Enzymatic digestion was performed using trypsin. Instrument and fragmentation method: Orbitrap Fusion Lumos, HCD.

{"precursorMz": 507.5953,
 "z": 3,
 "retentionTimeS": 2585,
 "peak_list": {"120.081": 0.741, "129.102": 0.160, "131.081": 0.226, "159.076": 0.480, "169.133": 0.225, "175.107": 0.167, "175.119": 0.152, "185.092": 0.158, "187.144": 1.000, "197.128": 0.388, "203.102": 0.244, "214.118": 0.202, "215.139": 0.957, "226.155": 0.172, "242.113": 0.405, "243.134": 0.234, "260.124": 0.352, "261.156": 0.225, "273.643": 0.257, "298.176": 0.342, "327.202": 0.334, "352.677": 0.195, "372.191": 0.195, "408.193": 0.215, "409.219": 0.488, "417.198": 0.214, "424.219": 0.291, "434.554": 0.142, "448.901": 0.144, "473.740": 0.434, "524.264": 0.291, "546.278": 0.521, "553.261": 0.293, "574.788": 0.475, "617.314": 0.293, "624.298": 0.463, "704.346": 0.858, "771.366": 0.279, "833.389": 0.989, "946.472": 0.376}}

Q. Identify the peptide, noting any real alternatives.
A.
1. TGTITTIESAHSFR (99%)

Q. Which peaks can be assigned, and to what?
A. 175.119 is y1, 409.219 is y3, 546.278 is y4, 273.643 is y4^2, 617.314 is y5, 704.346 is y6, 352.677 is y6^2, 833.389 is y7, 417.198 is y7^2, 946.472 is y8, 473.740 is y8^2, 524.264 is y9^2, 574.788 is y10^2, 159.076 is b2, 260.124 is b3, 408.193 is y7-H2O^2, 242.113 is b3-H2O, 131.081 is a2, 175.107 is internal TT-CO, 185.092 is internal TT-H2O, 187.144 is internal TI-CO, 197.128 is internal TI-H2O, 203.102 is internal TT, 215.139 is internal TI, 243.134 is internal IE, 120.081 is imm(F)

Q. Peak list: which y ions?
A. y1, y3, y4, y5, y6, y7, y8, y9 and y10.

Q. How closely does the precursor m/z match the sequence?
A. The m/z calculates to 507.5950, so the error is +0.7 ppm.

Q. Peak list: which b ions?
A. b2 and b3.

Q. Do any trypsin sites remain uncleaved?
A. None were missed.